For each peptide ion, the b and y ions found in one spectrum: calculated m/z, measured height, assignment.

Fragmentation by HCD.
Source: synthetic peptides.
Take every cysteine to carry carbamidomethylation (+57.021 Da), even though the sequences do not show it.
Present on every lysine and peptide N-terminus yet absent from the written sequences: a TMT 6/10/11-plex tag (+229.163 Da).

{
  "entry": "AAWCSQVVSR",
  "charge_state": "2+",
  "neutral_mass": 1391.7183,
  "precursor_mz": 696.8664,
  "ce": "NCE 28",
  "msms": [[175.119,69,"y1"],[262.151,17,"y2"],[301.207,100,"b1"],[361.219,12,"y3"],[372.244,76,"b2"],[460.288,7,"y4"],[558.324,29,"b3"],[588.346,6,"y5"],[675.378,28,"y6"],[718.354,22,"b4"],[805.386,8,"b5"],[835.409,20,"y7"],[933.445,23,"b6"],[1021.488,23,"y8"],[1032.513,22,"b7"],[1092.526,35,"y9"],[1131.582,13,"b8"],[1218.614,10,"b9"]]
}

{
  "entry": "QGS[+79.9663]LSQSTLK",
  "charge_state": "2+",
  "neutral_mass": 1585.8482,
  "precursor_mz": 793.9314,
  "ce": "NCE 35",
  "msms": [[358.229,61,"b1"],[376.276,100,"y1"],[415.250,29,"b2"],[489.360,31,"y2"],[590.407,20,"y3"],[677.440,31,"y4"],[805.498,14,"y5"],[892.530,30,"y6"],[1005.614,22,"y7"]]
}

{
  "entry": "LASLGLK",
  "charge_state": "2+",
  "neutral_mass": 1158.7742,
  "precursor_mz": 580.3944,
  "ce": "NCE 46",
  "msms": [[343.254,100,"b1"],[376.276,79,"y1"],[414.291,66,"b2"],[489.360,24,"y2"],[501.323,86,"b3"],[546.381,67,"y3"],[614.407,23,"b4"],[659.465,19,"y4"],[671.429,53,"b5"],[746.497,24,"y5"],[784.513,10,"b6"],[817.534,26,"y6"]]
}

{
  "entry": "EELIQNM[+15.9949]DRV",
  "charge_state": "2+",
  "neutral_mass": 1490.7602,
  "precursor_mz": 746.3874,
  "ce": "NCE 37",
  "msms": [[274.187,100,"y2"],[359.213,45,"b1"],[389.214,18,"y3"],[488.255,69,"b2"],[601.339,88,"b3"],[687.848,8,"b9++"],[842.482,46,"b5"],[891.435,4,"y7"],[956.525,21,"b6"],[1004.519,3,"y8"],[1133.562,5,"y9"]]
}

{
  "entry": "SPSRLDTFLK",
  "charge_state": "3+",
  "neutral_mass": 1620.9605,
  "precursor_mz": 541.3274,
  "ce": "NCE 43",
  "msms": [[317.202,50,"b1"],[329.198,27,"b4++"],[376.276,77,"y1"],[385.740,4,"b5++"],[443.253,100,"b6++"],[489.360,61,"y2"],[493.777,8,"b7++"],[501.287,18,"b3"],[561.348,2,"y7++"],[567.311,12,"b8++"],[623.853,7,"b9++"],[636.428,27,"y3"],[653.390,14,"y9++"],[657.388,2,"b4"],[737.476,37,"y4"],[852.503,13,"y5"],[885.499,4,"b6"],[965.587,7,"y6"],[1133.615,3,"b8"],[1305.773,1,"y9"]]
}

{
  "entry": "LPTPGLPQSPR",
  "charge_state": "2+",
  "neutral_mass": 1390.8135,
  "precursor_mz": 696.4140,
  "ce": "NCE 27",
  "msms": [[175.119,2,"y1"],[272.172,3,"y2"],[343.254,100,"b1"],[359.204,1,"y3"],[426.240,6,"y8++"],[440.307,1,"b2"],[525.291,3,"y10++"],[541.355,9,"b3"],[584.315,6,"y5"],[754.421,2,"y7"],[808.513,11,"b6"],[851.473,11,"y8"],[952.521,2,"y9"],[1033.624,2,"b8"],[1049.574,76,"y10"],[1120.656,2,"b9"]]
}

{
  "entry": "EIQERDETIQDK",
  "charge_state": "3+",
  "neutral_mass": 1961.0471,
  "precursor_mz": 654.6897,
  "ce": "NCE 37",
  "msms": [[246.155,1,"y2++"],[310.184,3,"y3++"],[359.213,33,"b1"],[366.726,1,"y4++"],[376.276,100,"y1"],[443.253,14,"b5++"],[472.297,22,"b2"],[491.303,38,"y2"],[500.767,38,"b6++"],[565.288,28,"b7++"],[600.355,23,"b3"],[615.812,14,"b8++"],[617.335,21,"y8++"],[619.361,55,"y3"],[672.354,8,"b9++"],[681.857,3,"y9++"],[729.398,18,"b4"],[732.445,16,"y4"],[736.383,13,"b10++"],[745.886,8,"y10++"],[793.897,52,"b11++"],[802.428,20,"y11++"],[833.493,14,"y5"],[962.536,8,"y6"],[1000.526,3,"b6"],[1077.562,5,"y7"],[1129.569,1,"b7"],[1230.616,2,"b8"],[1343.700,2,"b9"],[1471.759,2,"b10"],[1586.786,2,"b11"]]
}

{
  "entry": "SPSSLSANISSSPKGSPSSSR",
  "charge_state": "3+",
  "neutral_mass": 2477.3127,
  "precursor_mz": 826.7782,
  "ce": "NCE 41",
  "msms": [[175.119,41,"y1"],[262.151,8,"y2"],[317.202,100,"b1"],[349.183,5,"y3"],[436.215,6,"y4"],[501.287,21,"b3"],[533.268,36,"y5"],[566.320,33,"y9++"],[588.319,57,"b4"],[609.836,13,"y10++"],[620.300,12,"y6"],[653.352,8,"y11++"],[677.321,23,"y7"],[696.868,11,"y12++"],[701.403,35,"b5"],[753.410,7,"y13++"],[788.435,28,"b6"],[810.431,6,"y14++"],[845.950,3,"y15++"],[859.472,27,"b7"],[889.466,5,"y16++"],[973.515,45,"b8"],[989.524,7,"y18++"],[1081.566,8,"y20++"],[1086.599,7,"b9"],[1131.632,22,"y9"],[1152.608,5,"b20++"],[1173.631,5,"b10"],[1218.664,10,"y10"],[1305.696,11,"y11"],[1392.728,22,"y12"],[1505.812,4,"y13"]]
}

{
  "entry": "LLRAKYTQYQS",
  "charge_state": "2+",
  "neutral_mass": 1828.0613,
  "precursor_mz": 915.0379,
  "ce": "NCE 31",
  "msms": [[234.108,4,"y2"],[343.254,5,"b1"],[397.172,5,"y3"],[456.338,3,"b2"],[520.871,7,"b5++"],[602.403,5,"b6++"],[612.439,5,"b3"],[652.926,11,"b7++"],[683.477,1,"b4"],[687.372,2,"y9++"],[716.956,50,"b8++"],[798.487,55,"b9++"],[862.517,100,"b10++"],[1040.734,2,"b5"],[1146.599,2,"y7"],[1203.798,2,"b6"],[1217.636,4,"y8"],[1304.845,2,"b7"],[1373.737,1,"y9"],[1432.904,5,"b8"],[1595.967,3,"b9"]]
}